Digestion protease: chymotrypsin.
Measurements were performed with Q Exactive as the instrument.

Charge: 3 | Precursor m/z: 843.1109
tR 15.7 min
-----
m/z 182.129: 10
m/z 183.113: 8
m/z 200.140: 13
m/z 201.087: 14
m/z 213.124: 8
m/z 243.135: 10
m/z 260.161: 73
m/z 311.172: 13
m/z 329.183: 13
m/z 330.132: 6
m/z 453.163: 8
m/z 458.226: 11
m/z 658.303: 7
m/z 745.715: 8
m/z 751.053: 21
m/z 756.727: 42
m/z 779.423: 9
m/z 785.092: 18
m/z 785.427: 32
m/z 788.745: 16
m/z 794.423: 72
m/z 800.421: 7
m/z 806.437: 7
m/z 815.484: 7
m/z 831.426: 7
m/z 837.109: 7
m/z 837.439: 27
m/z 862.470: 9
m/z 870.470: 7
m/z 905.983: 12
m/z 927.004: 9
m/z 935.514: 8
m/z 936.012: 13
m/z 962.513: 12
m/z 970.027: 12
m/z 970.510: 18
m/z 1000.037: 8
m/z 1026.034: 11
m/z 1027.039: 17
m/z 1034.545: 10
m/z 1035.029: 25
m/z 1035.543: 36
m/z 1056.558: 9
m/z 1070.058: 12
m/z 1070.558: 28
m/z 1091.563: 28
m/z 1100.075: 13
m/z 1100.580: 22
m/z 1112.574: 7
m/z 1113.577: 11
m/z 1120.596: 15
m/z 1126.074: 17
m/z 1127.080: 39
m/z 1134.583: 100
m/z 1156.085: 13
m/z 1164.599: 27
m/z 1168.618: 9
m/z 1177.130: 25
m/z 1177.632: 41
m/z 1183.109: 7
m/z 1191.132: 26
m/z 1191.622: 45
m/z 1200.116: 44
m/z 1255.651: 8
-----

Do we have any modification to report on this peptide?
Nope.

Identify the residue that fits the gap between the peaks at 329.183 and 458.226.
Gap of 129.043 observed, consistent with residue mass 129.043 for glutamate (E).

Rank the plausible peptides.
KAEEAEKARLEQERAAKEAEIQ, very strong

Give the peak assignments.
y2 260.16 | y16++ 935.51 | y17++ 1000.04 | y18++ 1035.54 | y19++ 1100.08 | y20++ 1164.60 | y21++ 1200.12 | b2 200.14 | b3 329.18 | b4 458.23 | b6 658.30 | b11 1255.65 | b16++ 905.98 | b17++ 970.03 | b18++ 1034.55 | b19++ 1070.06 | b20++ 1134.58 | b21++ 1191.13 | y2-NH3 243.14 | y15-H2O++ 862.47 | y16-NH3++ 927.00 | y18-NH3++ 1027.04 | y19-NH3++ 1091.56 | y20-NH3++ 1156.09 | b2-H2O 182.13 | b2-NH3 183.11 | b3-H2O 311.17 | b18-NH3++ 1026.03 | b20-NH3++ 1126.07 | p-H2O+++ 837.11 | p-NH3+++ 837.44 | AE internal 201.09 | AEE internal 330.13 | y16++ isotope 936.01 | b19++ isotope 1070.56 | y19++ isotope 1100.58

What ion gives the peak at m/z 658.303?
For m/z 658.303, the assignment is b6: the first 6 residues (KAEEAE), charge 1+.

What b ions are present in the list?
b2, b3, b4, b6, b11, b16, b17, b18, b19, b20 and b21.

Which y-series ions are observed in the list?
y2, y16, y17, y18, y19, y20 and y21.

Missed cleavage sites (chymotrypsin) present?
The enzyme failed to cut after L10, giving a count of 1.